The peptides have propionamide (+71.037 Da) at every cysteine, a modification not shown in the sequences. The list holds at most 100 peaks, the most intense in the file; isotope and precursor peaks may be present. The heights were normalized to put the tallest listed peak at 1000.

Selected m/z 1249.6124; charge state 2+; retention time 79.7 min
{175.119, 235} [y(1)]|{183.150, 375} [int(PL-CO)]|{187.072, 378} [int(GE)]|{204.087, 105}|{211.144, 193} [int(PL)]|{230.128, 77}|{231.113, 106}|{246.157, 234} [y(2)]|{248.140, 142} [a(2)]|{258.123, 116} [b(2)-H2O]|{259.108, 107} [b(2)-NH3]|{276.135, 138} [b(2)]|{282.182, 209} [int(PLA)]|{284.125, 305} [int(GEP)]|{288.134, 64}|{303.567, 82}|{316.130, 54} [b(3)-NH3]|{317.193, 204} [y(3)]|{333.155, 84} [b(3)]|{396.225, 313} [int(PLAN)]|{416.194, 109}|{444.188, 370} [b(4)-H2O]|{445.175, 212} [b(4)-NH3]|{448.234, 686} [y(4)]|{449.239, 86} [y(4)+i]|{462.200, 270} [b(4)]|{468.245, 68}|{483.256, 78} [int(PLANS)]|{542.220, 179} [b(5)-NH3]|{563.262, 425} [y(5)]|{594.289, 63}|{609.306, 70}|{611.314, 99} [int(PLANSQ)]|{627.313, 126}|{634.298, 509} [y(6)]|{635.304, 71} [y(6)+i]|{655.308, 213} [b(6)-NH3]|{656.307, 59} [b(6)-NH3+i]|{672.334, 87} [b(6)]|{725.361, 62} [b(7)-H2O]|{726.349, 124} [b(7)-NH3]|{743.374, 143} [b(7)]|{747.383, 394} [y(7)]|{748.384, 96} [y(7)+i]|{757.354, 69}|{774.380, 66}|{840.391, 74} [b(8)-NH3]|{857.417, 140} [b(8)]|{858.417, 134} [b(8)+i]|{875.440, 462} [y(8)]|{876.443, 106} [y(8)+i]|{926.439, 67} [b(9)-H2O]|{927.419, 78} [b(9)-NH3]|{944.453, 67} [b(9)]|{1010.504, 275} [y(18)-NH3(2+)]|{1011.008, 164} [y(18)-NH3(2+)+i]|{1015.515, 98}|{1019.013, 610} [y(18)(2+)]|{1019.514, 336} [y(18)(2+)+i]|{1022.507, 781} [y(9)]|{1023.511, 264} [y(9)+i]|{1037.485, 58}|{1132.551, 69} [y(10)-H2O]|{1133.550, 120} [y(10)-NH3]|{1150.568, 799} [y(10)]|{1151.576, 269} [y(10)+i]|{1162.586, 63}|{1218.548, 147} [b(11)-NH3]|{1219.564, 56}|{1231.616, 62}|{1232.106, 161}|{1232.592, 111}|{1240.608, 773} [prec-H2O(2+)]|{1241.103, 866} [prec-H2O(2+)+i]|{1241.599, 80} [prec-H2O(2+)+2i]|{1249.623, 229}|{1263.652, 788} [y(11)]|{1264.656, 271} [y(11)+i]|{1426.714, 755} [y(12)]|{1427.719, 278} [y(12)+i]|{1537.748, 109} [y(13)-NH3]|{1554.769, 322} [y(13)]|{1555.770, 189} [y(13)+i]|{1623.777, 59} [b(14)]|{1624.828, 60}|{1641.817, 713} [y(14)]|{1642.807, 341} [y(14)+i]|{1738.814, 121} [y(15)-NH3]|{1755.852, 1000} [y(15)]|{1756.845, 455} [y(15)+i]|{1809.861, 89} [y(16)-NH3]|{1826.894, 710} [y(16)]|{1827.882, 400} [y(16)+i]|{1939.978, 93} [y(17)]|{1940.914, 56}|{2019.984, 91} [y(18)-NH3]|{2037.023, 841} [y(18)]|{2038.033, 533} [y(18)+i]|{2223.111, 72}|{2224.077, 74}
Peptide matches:
1. QFGEPLANSQYLQFQLADMAAR, confident, 99%
Mods: none | Chemical formula: C111H168N30O34S | Calculated monoisotopic mass: 2497.2060 Da | Error: +1.7 ppm | Share of listed intensity explained: 91% | Backbone bonds with an ion: 20 of 21 | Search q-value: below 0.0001 | Taxon: Bos taurus | Observed mass: 2497.210 Da

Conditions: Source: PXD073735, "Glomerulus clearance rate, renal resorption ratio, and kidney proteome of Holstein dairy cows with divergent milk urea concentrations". Source organism: Bos taurus. Digestion of the proteins employed trypsin. Measured on Q Exactive HF.